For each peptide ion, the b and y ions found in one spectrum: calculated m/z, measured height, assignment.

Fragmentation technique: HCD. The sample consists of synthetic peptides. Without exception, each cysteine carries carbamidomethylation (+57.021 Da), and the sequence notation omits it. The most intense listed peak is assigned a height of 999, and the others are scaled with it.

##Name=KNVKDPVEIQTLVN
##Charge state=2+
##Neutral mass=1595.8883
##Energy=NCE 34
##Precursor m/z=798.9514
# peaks
133.061 742 [y1]
232.129 999 [y2]
243.145 128 [b2]
342.214 485 [b3]
345.213 71 [y3]
391.232 43 [b7 2+]
446.261 114 [y4]
455.753 371 [b8 2+]
470.309 400 [b4]
512.295 614 [b9 2+]
574.320 57 [y5]
576.325 585 [b10 2+]
585.336 714 [b5]
626.848 742 [b11 2+]
682.388 200 [b6]
683.390 271 [b12 2+]
781.457 642 [b7]
910.499 856 [b8]
1023.583 885 [b9]
1151.642 271 [b10]
1252.690 171 [b11]
1365.774 171 [b12]

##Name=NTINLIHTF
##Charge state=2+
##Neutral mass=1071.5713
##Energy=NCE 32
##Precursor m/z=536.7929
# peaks
166.086 470 [y1]
216.098 639 [b2]
267.134 320 [y2]
329.182 160 [b3]
404.193 999 [y3]
443.225 70 [b4]
517.277 190 [y4]
556.309 50 [b5]
630.361 140 [y5]
744.404 599 [y6]
857.488 330 [y7]

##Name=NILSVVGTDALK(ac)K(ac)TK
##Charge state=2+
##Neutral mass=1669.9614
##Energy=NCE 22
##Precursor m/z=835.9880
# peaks
147.113 60 [y1]
228.134 250 [b2]
248.160 110 [y2]
341.218 270 [b3]
418.266 190 [y3]
428.250 140 [b4]
527.319 160 [b5]
572.832 20 [y10 2+]
588.372 150 [y4]
622.366 10 [y11 2+]
626.387 350 [b6]
665.882 30 [y12 2+]
683.409 50 [b7]
701.456 70 [y5]
722.424 220 [y13 2+]
762.935 10 [b14 2+]
772.493 80 [y6]
778.967 10 [y14 2+]
784.456 40 [b8]
887.520 150 [y7]
899.483 40 [b9]
970.520 50 [b10]
988.567 220 [y8]
1045.589 999 [y9]
1083.604 60 [b11]
1144.657 709 [y10]
1243.726 140 [y11]
1253.710 60 [b12]
1330.758 290 [y12]
1423.816 50 [b13]
1443.842 110 [y13]
1524.863 40 [b14]

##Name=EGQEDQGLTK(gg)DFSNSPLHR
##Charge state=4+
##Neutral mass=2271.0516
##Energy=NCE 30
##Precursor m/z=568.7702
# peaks
175.119 160 [y1]
187.071 40 [b2]
261.661 350 [y4 2+]
305.177 140 [y5 2+]
312.178 210 [y2]
315.130 50 [b3]
405.714 180 [y7 2+]
425.262 130 [y3]
438.890 170 [y10 3+]
472.572 330 [y11 3+]
479.249 230 [y8 2+]
522.315 999 [y4]
529.274 70 [y13 3+]
536.762 300 [y9 2+]
609.347 360 [y5]
653.317 60 [y16 3+]
657.831 270 [y10 2+]
708.355 549 [y11 2+]
723.390 240 [y6]
744.279 40 [b7]
764.897 150 [y12 2+]
793.408 440 [y13 2+]
810.422 230 [y7]
957.490 90 [y8]
1072.517 160 [y9]

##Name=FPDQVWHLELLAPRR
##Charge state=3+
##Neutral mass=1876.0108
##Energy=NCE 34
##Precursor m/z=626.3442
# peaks
175.119 230 [y1]
214.640 20 [y3 2+]
245.128 80 [b2]
250.159 20 [y4 2+]
306.701 20 [y5 2+]
360.155 70 [b3]
363.243 120 [y6 2+]
427.764 30 [y7 2+]
428.273 110 [y3]
455.714 40 [b7 2+]
484.306 160 [y8 2+]
488.214 60 [b4]
499.310 80 [y4]
552.835 390 [y9 2+]
576.777 40 [b9 2+]
587.282 40 [b5]
612.394 80 [y5]
633.319 20 [b10 2+]
645.875 999 [y10 2+]
695.409 450 [y11 2+]
725.478 80 [y6]
759.439 569 [y12 2+]
816.952 989 [y13 2+]
854.521 60 [y7]
865.478 420 [y14 2+]
910.421 20 [b7]
967.605 60 [y8]
1104.664 20 [y9]

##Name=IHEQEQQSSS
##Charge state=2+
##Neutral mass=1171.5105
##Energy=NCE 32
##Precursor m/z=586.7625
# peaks
106.050 250 [y1]
193.082 619 [y2]
251.150 609 [b2]
280.114 110 [y3]
319.151 220 [b5 2+]
380.193 300 [b3]
383.180 500 [b6 2+]
447.209 190 [b7 2+]
508.251 440 [b4]
637.294 909 [b5]
765.353 999 [b6]
893.411 629 [b7]
980.443 210 [b8]

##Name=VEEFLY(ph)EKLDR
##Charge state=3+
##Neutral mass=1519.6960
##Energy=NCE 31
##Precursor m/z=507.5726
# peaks
175.119 330 [y1]
229.118 579 [b2]
290.146 180 [y2]
330.687 10 [y5 2+]
358.161 80 [b3]
403.230 320 [y3]
452.202 460 [y6 2+]
508.744 979 [y7 2+]
531.325 340 [y4]
582.278 999 [y8 2+]
646.800 440 [y9 2+]
660.367 450 [y5]
711.321 270 [y10 2+]
903.397 819 [y6]
1016.481 430 [y7]
1118.481 10 [b8]
1163.550 140 [y8]

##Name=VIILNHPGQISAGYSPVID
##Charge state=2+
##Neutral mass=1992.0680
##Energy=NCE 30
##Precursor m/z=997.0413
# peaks
134.045 20 [y1]
213.160 400 [b2]
247.129 480 [y2]
326.244 210 [b3]
346.197 60 [y3]
439.328 60 [b4]
443.250 999 [y4]
486.785 20 [b9 2+]
530.282 260 [y5]
543.327 20 [b10 2+]
553.371 60 [b5]
586.843 30 [b11 2+]
650.872 120 [b13 2+]
690.430 320 [b6]
732.404 30 [b14 2+]
775.920 100 [b15 2+]
824.446 120 [b16 2+]
873.981 30 [b17 2+]
972.562 190 [b9]
1085.647 310 [b10]
1172.679 140 [b11]
1243.716 170 [b12]
1300.737 250 [b13]
1463.801 330 [b14]
1550.833 380 [b15]
1746.954 30 [b17]

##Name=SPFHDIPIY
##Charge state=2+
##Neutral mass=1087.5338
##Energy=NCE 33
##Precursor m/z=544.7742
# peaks
182.081 959 [y1]
185.092 70 [b2]
292.627 20 [b5 2+]
295.165 80 [y2]
349.169 110 [b6 2+]
392.218 140 [y3]
397.695 500 [b7 2+]
469.219 80 [b4]
584.246 440 [b5]
697.330 999 [b6]
794.383 130 [b7]
907.467 130 [b8]

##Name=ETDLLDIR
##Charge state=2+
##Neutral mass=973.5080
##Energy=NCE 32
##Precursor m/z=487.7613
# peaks
175.119 130 [y1]
231.098 30 [b2]
288.203 999 [y2]
346.124 40 [b3]
403.230 420 [y3]
516.314 500 [y4]
629.398 230 [y5]
744.425 350 [y6]
845.473 40 [y7]

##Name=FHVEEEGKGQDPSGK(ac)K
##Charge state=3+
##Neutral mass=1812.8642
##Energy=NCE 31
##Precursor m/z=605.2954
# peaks
147.113 70 [y1]
279.666 30 [y5 2+]
285.135 999 [b2]
317.218 50 [y2]
374.240 60 [y3]
384.203 290 [b3]
461.272 60 [y4]
493.767 40 [y9 2+]
507.238 10 [b9 2+]
513.246 50 [b4]
522.278 130 [y10 2+]
558.325 879 [y5]
571.267 40 [b10 2+]
586.799 90 [y11 2+]
628.781 220 [b11 2+]
651.320 110 [y12 2+]
673.352 140 [y6]
715.842 340 [y13 2+]
720.823 10 [b13 2+]
765.376 939 [y14 2+]
771.331 70 [b6]
801.410 40 [y7]
828.352 60 [b7]
833.905 30 [y15 2+]
858.432 300 [y8]
956.447 20 [b8]
986.527 30 [y9]
1043.548 60 [y10]
1172.591 20 [y11]
1256.554 10 [b11]
1301.633 30 [y12]

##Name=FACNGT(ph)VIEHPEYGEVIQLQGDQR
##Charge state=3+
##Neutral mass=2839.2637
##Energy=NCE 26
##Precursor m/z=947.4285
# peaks
219.113 290 [b2]
303.178 629 [y2]
379.143 410 [b3]
475.226 599 [y4]
479.259 180 [y8 2+]
603.284 699 [y5]
716.369 869 [y6]
816.405 649 [y14 2+]
844.427 999 [y7]
884.934 310 [y15 2+]
892.853 529 [b15 2+]
942.387 689 [b16 2+]
949.456 310 [y16 2+]
957.511 889 [y8]
998.929 200 [b17 2+]
1005.998 759 [y17 2+]
1055.532 290 [y18 2+]
1174.550 320 [y20 2+]
1231.571 400 [y21 2+]